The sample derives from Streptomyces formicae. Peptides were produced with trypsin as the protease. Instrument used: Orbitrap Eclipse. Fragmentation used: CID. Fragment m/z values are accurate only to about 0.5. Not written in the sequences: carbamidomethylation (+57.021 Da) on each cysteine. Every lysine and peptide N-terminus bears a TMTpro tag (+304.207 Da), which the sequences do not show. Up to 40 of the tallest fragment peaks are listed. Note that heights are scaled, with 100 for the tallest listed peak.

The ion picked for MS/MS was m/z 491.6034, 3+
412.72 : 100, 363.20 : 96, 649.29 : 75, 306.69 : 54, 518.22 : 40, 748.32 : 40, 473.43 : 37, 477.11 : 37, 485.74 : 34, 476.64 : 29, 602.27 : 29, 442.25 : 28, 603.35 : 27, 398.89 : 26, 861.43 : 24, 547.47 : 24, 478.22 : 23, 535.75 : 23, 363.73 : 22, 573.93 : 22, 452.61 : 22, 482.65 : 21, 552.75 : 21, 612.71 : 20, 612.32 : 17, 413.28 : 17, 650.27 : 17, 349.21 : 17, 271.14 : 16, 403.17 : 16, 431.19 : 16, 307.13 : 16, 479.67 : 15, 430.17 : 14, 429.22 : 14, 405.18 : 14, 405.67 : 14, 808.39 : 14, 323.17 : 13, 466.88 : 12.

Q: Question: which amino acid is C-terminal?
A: Arginine, symbol R.

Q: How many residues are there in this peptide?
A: Number of residues: 11.

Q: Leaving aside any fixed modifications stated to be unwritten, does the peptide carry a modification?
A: No modifications to list.

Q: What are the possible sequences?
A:
#1 HVAIVMDGNGR 0.99

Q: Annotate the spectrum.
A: b(2)^2 271.14 | b(3)^2 306.69 | b(4)^2 363.20 | y(4) 403.17 | b(5)^2 412.72 | y(8)^2 431.19 | b(1) 442.25 | y(9)^2 466.88 | precursor-H2O^3 485.74 | y(5) 518.22 | b(7)^2 535.75 | b(3) 612.32 | y(6) 649.29 | y(6)+i 650.27 | y(7) 748.32 | y(8) 861.43

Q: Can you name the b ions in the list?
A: b1, b2, b3, b4, b5 and b7.